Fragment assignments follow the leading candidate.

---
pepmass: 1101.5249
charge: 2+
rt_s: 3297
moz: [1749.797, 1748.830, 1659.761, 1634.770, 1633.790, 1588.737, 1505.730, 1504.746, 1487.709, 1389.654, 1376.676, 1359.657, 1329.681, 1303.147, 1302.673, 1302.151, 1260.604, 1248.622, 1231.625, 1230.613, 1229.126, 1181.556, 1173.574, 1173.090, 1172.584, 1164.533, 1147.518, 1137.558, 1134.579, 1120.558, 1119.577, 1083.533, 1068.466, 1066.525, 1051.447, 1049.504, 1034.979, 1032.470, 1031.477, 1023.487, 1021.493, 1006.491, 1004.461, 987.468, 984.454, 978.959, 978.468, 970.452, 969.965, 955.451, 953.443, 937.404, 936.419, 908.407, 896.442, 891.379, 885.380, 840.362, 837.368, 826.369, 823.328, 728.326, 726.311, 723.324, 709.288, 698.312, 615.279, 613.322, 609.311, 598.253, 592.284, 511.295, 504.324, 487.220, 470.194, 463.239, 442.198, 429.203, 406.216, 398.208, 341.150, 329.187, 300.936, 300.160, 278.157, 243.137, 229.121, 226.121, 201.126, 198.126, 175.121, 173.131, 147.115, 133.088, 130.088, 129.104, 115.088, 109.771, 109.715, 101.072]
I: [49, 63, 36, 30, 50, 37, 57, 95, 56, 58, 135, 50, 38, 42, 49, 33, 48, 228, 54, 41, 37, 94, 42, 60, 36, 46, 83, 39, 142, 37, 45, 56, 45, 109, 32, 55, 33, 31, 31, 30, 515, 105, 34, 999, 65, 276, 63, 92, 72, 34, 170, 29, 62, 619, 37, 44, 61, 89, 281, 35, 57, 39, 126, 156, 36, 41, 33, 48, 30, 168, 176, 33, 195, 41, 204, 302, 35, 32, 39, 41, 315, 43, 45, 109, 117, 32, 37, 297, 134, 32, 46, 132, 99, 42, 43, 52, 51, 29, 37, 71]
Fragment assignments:
immonium Q	101.072
y_1-H2O	129.104
y_1-NH3	130.088
y_1	147.115
internal PQ-CO	198.126
a_2	201.126
internal PQ	226.121
b_2	229.121
y_2	278.157
internal PQD	341.150
y_3	406.216
y_4	463.239
internal PQDE	470.194
y_5	592.284
internal PQDEQ	598.253
b_6	698.312
y_6	723.324
internal PQDEQQ	726.311
b_7	826.369
y_7	837.368
y_8-NH3	891.379
y_8	908.407
b_8-H2O	936.419
b_8-NH3	937.404
y_17-H2O 2+	978.468
y_17-NH3 2+	978.959
y_17 2+	987.468
y_9-NH3	1004.461
y_9	1021.493
b_9-NH3	1051.447
b_9	1068.466
y_10	1134.579
b_10-NH3	1164.533
b_10	1181.556
y_11-H2O	1230.613
y_11-H2O 13C	1231.625
y_11	1248.622
y_12-NH3	1359.657
y_12	1376.676
y_13-NH3	1487.709
y_13	1504.746
y_14	1633.790
y_15	1748.830
What it could be:
1. DLPQDEQQNIIANMEGQMK, probability 0.99
Modifications: none; Molecular formula: C90H148N26O34S2; Error: +11.8 ppm; Explained intensity: 68%; Bonds covered: 16 of 18; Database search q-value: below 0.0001; Protein: UvrABC system protein B (uvrB, A0AB35FXK9); Position in protein: 625-643; Measured neutral mass: 2201.035 Da; Order not fixed by the main ion series: D1-L2, P3-Q4

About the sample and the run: Conditions of this sample: material: bacterial cells; medium: meat simulation medium; time: exponential growth phase. The protein sample was treated with trypsin for digestion. The fragmentation method was HCD, and the measurements were made on Q Exactive HF-X.